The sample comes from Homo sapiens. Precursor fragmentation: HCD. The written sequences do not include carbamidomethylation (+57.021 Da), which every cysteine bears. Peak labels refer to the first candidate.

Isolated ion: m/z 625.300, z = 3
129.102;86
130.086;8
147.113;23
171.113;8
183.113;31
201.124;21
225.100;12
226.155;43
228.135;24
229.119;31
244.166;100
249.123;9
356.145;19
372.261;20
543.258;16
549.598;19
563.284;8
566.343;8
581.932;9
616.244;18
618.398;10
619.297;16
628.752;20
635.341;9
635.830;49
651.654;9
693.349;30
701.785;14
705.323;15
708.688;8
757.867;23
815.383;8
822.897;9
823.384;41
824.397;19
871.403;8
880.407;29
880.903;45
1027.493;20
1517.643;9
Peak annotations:
147.11,y(1)
244.17,y(2)
372.26,y(3)
618.40,y(5)
635.83,y(10)^2
693.35,y(11)^2
757.87,y(12)^2
823.38,y(13)^2
880.90,y(14)^2
229.12,b(2)
628.75,b(10)^2
129.10,y(1)-18
130.09,y(1)-17
226.16,y(2)-18
201.12,a(2)
619.30,parent-18^3
Proposed sequence: LDMEDHRDEDFVKPK
P(correct): 99%
PTMs: none
Monoisotopic mass: 1872.8676 Da
Matched intensity: 63%
Cleavages seen: 9 of 14
Source protein: NSFL1 cofactor p47 (NSFL1C, Q9UNZ2)
Taxon: Homo sapiens